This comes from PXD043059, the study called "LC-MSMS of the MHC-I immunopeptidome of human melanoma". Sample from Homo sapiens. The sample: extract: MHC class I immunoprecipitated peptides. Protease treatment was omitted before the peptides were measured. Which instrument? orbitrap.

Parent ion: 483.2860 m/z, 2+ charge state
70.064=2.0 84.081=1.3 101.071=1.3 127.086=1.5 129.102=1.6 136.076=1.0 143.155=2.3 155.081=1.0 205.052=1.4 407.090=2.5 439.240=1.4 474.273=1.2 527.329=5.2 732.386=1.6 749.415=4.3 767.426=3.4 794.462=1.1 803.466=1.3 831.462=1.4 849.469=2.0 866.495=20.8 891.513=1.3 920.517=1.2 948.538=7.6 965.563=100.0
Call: GPQRPGRVV
Assignment confidence: 90%
Mods: none; Molecular formula: C41H72N16O11; Mass error: +0.8 ppm; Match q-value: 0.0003; Protein match: Ras and Rab interactor 1 (RIN1, Q13671); Species: Homo sapiens; Order taken from the database: G1-P2, Q3-R4, P5-R7
Peak identities: immonium P = 70.064; immonium Q = 101.071; a2 = 127.086; b2 = 155.081; b4 = 439.240; precursor-H2O^2 = 474.273; y5 = 527.329; b7-NH3 = 732.386; b7 = 749.415; y7-NH3 = 794.462; b8-NH3 = 831.462; y8-NH3 = 891.513; precursor = 965.563